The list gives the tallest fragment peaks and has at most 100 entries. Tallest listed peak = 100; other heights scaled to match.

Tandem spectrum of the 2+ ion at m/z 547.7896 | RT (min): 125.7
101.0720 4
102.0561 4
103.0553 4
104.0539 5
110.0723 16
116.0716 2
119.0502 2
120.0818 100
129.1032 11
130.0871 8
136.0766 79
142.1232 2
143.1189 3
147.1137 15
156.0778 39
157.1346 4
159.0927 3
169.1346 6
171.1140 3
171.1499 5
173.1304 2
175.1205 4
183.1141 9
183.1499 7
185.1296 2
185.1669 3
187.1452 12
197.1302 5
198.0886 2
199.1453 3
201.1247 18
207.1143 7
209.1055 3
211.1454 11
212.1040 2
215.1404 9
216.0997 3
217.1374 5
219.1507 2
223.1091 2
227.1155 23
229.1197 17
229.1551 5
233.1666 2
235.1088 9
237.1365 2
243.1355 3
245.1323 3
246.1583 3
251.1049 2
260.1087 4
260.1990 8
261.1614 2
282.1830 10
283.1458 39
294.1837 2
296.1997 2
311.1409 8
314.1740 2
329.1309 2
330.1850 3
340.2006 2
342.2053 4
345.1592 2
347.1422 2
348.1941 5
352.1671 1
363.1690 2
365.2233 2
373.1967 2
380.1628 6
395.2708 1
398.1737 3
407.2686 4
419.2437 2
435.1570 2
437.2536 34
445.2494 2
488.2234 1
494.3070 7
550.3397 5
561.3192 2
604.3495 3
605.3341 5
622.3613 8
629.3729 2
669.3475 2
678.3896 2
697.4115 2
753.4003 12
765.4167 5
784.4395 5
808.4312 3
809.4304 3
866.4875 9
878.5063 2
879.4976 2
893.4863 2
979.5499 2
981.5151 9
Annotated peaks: 156.0778 is y1; 227.1155 is y2; 340.2006 is y3; 437.2536 is y4; 550.3397 is y5; 697.4115 is y6; 784.4395 is y7; 311.1409 is b2; 398.1737 is b3; 209.1055 is y2-H2O; 419.2437 is y4-H2O; 380.1628 is b3-H2O; 283.1458 is a2; 157.1346 is int. LA-CO; 183.1499 is int. LP-CO; 185.1296 is int. LA; 207.1143 is int. SF-CO; 211.1454 is int. LP; 223.1091 is int. YS-CO; 233.1666 is int. FL-CO; 235.1088 is int. SF; 251.1049 is int. YS; 261.1614 is int. FL; 282.1830 is int. PLA; 330.1850 is int. SFL-H2O; 348.1941 is int. SFL; 395.2708 is int. LPLA; 445.2494 is int. SFLP; 110.0723 is imm. H; 120.0818 is imm. F; 136.0766 is imm. Y
Ranked matches: {"FYSFLPLAH": 0.99}
Chemical formula: C56H75N11O12; Calculated monoisotopic mass: 1093.5597 Da; Error: +4.5 ppm; Matched intensity: 59%; Bonds covered: 7 of 8; Source protein: Medium-chain fatty acid-CoA ligase (FAA21, A0A1D8PJI7); Species: Candida albicans; Neutral mass: 1093.565 Da; Peptide ends: one end was not made by the enzyme

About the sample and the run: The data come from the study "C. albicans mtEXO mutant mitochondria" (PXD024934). Taxonomy: Candida albicans. Sample conditions: material: isolated mitochondria; extract: FASP trypsin digest. Protease used: trypsin. Instrument = LTQ Orbitrap Elite; fragmentation = HCD.